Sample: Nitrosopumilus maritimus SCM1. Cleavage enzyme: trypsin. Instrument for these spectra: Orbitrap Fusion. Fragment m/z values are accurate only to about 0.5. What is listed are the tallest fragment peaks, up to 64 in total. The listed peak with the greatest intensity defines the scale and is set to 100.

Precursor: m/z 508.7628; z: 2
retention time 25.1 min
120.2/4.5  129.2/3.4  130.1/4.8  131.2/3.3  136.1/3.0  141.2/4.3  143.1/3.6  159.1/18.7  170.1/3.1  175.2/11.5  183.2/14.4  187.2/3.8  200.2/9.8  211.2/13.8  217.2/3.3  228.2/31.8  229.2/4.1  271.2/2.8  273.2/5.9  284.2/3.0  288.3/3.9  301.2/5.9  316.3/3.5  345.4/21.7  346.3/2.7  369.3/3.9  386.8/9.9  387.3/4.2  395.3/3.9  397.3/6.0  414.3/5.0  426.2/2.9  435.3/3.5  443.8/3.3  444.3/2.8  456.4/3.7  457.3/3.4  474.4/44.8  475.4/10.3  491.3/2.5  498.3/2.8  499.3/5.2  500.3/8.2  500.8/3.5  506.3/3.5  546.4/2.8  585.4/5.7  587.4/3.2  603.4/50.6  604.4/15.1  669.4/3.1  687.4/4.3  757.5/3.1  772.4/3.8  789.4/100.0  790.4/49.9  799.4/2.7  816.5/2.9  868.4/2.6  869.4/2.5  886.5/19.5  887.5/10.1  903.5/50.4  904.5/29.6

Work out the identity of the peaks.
{"159.1": "W immonium", "175.2": "y1", "200.2": "a2", "211.2": "b2-NH3", "228.2": "b2", "271.2": "y2-NH3", "288.3": "y2", "345.4": "y3", "397.3": "b3-NH3", "414.3": "b3", "456.4": "y4-H2O", "474.4": "y4", "475.4": "y4 isotope", "585.4": "y5-H2O", "603.4": "y5", "604.4": "y5 isotope", "772.4": "y6-NH3", "789.4": "y6", "790.4": "y6 isotope", "886.5": "y7-NH3", "887.5": "y7-NH3 isotope", "903.5": "y7", "904.5": "y7 isotope"}

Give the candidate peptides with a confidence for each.
1. INWEEGLR - secure

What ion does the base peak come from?
The ion observed at m/z 789.4 is y6. It represents the last 6 residues (WEEGLR), charge 1+.

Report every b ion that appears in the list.
b2 and b3.

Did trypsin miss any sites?
Missed cleavages: none.